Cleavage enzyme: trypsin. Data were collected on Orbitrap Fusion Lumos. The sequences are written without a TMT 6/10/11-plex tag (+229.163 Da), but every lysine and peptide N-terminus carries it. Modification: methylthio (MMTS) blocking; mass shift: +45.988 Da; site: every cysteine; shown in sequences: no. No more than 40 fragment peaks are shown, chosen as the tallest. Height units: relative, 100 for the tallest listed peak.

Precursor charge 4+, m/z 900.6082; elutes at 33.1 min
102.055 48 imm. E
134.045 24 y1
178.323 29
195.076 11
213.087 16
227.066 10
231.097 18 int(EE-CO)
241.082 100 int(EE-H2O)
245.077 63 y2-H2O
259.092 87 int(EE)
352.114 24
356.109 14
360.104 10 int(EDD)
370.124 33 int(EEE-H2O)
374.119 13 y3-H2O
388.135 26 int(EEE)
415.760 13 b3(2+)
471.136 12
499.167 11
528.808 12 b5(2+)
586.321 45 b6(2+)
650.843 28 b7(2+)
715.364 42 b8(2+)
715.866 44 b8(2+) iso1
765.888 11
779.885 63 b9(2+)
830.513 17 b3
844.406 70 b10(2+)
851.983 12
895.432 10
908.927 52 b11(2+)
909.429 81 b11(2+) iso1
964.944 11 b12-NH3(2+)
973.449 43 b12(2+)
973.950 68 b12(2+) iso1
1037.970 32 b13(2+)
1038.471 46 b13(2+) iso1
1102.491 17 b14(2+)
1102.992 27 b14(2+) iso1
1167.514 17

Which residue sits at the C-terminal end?
That is aspartate (D).

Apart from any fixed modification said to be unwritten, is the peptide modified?
None.

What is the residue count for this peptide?
25 residues long.

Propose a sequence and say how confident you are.
KNEPEDEEEEEEEEEEEDDEEEEED
Estimated probability: 99%
Next best: n/a

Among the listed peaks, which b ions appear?
b3, b5, b6, b7, b8, b9, b10, b11, b12, b13 and b14.

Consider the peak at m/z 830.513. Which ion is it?
m/z 830.513 represents b3, namely the first 3 residues (KNE), charge 1+.

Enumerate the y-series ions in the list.
y1.

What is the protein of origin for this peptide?
High mobility group protein B2 (Hmgb2, P30681), residues 184 to 208.